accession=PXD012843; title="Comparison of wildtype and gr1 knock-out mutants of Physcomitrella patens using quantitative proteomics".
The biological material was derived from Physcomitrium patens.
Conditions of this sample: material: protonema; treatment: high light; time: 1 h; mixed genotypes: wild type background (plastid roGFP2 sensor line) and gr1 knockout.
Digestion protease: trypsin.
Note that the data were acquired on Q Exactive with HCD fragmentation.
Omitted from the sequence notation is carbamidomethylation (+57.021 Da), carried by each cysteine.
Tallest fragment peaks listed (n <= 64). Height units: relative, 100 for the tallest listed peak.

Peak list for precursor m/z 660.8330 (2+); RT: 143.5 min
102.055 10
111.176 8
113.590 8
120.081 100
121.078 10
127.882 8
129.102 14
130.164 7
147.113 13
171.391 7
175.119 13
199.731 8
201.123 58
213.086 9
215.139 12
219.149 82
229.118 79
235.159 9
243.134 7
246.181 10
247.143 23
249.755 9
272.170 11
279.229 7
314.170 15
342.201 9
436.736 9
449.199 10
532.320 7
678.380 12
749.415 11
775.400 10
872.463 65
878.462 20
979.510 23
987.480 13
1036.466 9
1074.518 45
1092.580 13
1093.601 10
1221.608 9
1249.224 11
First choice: VFSDPDQFLPR (0.99)
Calculated mass: 1319.6510 Da | Precursor error: +0.3 ppm | Intensity explained: 49% | Bond coverage: 8 of 10 | Precursor neutral mass: 1319.651 Da
Assignments:
- F immonium, 120.081
- a2, 219.149
- y7, 872.463
- y9, 1074.518
- b2, 247.143
- y8, 987.480
- y1, 175.119
- y2, 272.170
- y6, 775.400
- b4, 449.199
- int DP, 213.086
- y7^2+, 436.736
- y10, 1221.608
- y4, 532.320
Probable co-eluting peptide: VELTEAADFVVK/2 at m/z 660.86, with y1 147.113, b2 229.118, y2 246.181, b3 342.201, y6 678.380, y7 749.415, y8 878.462, y9 979.510